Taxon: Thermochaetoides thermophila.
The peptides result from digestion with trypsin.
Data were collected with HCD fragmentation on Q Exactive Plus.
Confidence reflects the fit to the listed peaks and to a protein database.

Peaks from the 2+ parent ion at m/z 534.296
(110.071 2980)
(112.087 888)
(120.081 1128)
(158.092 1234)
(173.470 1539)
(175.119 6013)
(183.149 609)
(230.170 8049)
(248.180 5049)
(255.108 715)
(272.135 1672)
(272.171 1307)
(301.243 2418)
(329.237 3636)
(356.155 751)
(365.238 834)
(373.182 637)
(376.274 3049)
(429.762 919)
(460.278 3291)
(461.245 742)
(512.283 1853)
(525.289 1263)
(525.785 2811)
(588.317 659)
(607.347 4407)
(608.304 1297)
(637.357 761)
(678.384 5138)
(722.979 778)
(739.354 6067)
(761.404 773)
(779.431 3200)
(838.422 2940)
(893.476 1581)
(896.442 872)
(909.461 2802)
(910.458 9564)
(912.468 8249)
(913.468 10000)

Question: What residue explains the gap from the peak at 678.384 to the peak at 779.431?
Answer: Observed difference: 101.047. Matching residue: threonine (T). Residue mass: 101.048.

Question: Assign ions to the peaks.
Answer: 230.170 tag ion | 739.354 y6 | 175.119 y1 | 678.384 b4 | 607.347 b3 | 329.237 b1 | 460.278 b2 | 779.431 b5 | 525.785 p-NH3^2 | 301.243 a1 | 272.135 y2-NH3 | 893.476 b6 | 525.289 p-H2O^2 | 158.092 y1-NH3 | 120.081 imm. F | 112.087 imm. R-NH3 | 461.245 y4 | 373.182 y3-NH3

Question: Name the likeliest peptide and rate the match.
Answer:
  (+229.16)-VMFATNR	99%